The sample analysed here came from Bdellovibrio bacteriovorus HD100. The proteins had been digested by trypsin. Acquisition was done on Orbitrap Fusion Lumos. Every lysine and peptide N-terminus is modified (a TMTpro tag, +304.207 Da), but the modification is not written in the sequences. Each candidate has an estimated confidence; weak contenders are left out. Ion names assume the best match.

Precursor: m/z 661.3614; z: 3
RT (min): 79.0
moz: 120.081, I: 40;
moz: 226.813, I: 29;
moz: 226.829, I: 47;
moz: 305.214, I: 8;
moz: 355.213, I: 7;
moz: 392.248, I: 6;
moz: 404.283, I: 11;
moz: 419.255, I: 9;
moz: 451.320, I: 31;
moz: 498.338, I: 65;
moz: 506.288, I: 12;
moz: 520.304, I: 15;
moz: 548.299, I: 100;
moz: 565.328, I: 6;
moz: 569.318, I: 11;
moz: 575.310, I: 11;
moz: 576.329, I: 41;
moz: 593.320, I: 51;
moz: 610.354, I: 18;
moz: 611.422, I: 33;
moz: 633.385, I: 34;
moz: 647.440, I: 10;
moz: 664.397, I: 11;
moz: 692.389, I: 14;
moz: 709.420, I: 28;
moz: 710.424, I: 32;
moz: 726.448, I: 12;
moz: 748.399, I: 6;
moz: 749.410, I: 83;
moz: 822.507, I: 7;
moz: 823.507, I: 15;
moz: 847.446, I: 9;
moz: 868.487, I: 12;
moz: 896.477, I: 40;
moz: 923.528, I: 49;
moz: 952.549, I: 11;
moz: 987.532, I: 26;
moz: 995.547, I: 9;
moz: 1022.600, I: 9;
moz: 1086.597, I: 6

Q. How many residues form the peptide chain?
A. Residues: 16.

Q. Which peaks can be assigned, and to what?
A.
m/z 120.081: immonium F
m/z 305.214: intact tag
m/z 355.213: y6-NH3^2
m/z 392.248: b1
m/z 498.338: y4
m/z 506.288: b2
m/z 565.328: a3
m/z 575.310: b3-H2O
m/z 593.320: b3
m/z 611.422: y5
m/z 664.397: a4
m/z 692.389: b4
m/z 709.420: y6-NH3
m/z 726.448: y6
m/z 749.410: b5
m/z 868.487: a6
m/z 896.477: b6
m/z 923.528: y9-CH4SO
m/z 987.532: y9
m/z 995.547: b7
m/z 1022.600: y10-CH4SO
m/z 1086.597: y10

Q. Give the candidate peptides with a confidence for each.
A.
1. SNSVGFVGGM[Oxidation]DIPLIR, 0.99

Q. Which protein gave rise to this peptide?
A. BMP family ABC transporter substrate-binding protein (B9G79_16100, A0A1Z3NBX7), residues 143 to 158.

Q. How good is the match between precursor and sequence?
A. The calculated m/z equals 661.3615; accordingly, the error equals -0.2 ppm.

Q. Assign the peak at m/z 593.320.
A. The ion b3 gives the peak at m/z 593.320; it corresponds to the first 3 residues (SNS), charge 1+.

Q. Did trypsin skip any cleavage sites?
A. Zero.